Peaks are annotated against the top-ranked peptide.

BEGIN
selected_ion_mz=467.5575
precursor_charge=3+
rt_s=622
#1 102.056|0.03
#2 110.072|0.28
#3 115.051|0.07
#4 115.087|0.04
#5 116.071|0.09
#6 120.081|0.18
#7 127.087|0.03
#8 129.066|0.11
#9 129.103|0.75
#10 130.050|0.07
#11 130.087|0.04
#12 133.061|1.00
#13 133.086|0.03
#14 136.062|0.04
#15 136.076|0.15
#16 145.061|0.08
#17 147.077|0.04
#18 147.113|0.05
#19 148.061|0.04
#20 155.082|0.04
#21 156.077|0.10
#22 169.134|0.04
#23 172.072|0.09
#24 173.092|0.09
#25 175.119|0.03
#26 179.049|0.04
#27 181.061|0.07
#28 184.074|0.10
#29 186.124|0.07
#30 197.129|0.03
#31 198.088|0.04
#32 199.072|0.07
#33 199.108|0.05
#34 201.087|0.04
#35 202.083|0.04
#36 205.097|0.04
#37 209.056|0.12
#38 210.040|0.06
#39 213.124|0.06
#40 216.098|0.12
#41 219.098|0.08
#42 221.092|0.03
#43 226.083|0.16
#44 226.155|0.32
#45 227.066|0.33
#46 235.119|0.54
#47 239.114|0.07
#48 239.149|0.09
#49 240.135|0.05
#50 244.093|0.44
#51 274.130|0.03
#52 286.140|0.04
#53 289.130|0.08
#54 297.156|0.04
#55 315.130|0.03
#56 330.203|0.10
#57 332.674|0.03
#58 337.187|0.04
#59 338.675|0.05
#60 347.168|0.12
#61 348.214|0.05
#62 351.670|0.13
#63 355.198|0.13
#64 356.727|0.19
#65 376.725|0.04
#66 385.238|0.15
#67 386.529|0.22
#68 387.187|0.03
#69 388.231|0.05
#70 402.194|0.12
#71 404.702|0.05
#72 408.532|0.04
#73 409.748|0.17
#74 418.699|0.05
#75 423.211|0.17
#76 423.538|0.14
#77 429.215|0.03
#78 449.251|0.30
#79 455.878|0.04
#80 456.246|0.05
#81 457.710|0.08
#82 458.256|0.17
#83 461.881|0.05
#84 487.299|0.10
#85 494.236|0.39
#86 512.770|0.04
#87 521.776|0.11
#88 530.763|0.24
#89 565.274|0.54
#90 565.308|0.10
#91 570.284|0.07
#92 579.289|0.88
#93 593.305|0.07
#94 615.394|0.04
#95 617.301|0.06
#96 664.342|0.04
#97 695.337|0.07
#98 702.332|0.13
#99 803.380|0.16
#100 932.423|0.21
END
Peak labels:
ion	m/z
y3 +GRD	347.168
y4 +F	494.236
y5 +A	565.274
y6 +H	702.332
y6++	351.670
y7 +T	803.380
y7++	402.194
y8 +E	932.423
y9++ +K	530.763
y10++ +P	579.289
y10+++	386.529
y11+++ +Q	429.215
b2 +DQ	244.093
b7++	418.699
y8-H2O++	457.710
y10-H2O++	570.284
b2-H2O	226.083
b2-NH3	227.066
a2	216.098
parent-NH3+++	461.881
int FG	205.097
int PK	226.155
int TH	239.114
int PKE-H2O	337.187
int PKE	355.198
int PKET	456.246
int PKETH	593.305
int PKETHA	664.342
E immonium	102.056
H immonium	110.072
F immonium	120.081
Call: DQPKETHAFGRD (prob. 99%)
Mods: none | Chemical formula: C59H89N19O21 | Calculated mass: 1399.6480 Da | Precursor error: +1.9 ppm | Observed mass: 1399.651 Da | Stretches of unproven order: G10-D12

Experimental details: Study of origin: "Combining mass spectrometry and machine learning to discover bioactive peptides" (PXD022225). The sample is from Mus musculus. There was no protease digestion in this experiment. The peptide ions were fragmented by HCD.